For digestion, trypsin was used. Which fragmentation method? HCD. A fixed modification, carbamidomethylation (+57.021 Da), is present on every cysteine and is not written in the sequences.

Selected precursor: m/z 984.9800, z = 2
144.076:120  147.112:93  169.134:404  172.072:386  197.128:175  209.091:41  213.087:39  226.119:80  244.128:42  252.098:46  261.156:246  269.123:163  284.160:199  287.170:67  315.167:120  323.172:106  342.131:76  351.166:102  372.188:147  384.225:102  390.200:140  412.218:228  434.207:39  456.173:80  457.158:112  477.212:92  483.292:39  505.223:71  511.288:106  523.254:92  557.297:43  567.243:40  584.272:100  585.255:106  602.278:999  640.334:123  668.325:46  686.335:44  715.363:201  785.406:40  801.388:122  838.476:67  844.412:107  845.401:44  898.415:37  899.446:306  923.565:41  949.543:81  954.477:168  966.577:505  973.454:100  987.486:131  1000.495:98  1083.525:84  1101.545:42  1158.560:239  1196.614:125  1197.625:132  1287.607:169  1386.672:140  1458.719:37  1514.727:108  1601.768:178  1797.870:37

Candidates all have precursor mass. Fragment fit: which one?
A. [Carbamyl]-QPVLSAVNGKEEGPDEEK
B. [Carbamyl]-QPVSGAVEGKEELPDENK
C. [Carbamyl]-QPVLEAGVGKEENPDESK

Selected: B, [Carbamyl]-QPVSGAVEGKEELPDENK.

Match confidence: 0.99
Ions assigned:
m/z 144.08: a1
m/z 147.11: y1
m/z 169.13: int(PV-CO)
m/z 172.07: b1
m/z 197.13: int(PV)
m/z 213.09: int(PD)
m/z 244.13: y2-NH3
m/z 252.10: b2-NH3
m/z 261.16: y2
m/z 269.12: b2
m/z 284.16: int(PVS)
m/z 315.17: int(EGK)
m/z 342.13: int(PDE)
m/z 351.17: b3-NH3
m/z 372.19: y3-H2O
m/z 390.20: y3
m/z 412.22: int(PVSGA)
m/z 456.17: int(PDEN)
m/z 505.22: y4
m/z 511.29: int(PVSGAV)
m/z 584.27: y5-H2O
m/z 585.26: y5-NH3
m/z 602.28: y5
m/z 715.36: y6
m/z 801.39: y15++
m/z 844.41: y7
m/z 899.45: y17++
m/z 973.45: y8
m/z 1083.53: y9-H2O
m/z 1101.55: y9
m/z 1158.56: y10
m/z 1287.61: y11
m/z 1386.67: y12
m/z 1514.73: y14
m/z 1601.77: y15
m/z 1797.87: y17